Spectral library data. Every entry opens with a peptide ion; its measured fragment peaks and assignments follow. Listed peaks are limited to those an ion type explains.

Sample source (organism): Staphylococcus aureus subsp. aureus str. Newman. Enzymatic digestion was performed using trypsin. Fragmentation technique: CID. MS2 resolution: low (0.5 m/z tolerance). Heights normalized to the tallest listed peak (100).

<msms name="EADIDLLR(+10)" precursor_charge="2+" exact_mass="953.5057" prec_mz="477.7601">
<masses>185.10 201.06 298.20 411.26 468.61 508.36 526.37 527.45 544.30 639.33 752.43 754.50</masses>
<heights>8 2 27 42 22 3 100 1 2 26 15 6</heights>
<assignment>"y_1" "b_2" "y_2" "y_3" "precursor-H2O^2" "y_4-H2O" "y_4" "y_4 isotope" "b_5" "y_5 or b_6-H2O" "b_7-H2O" "y_6"</assignment>
</msms>
Match probability: 0.99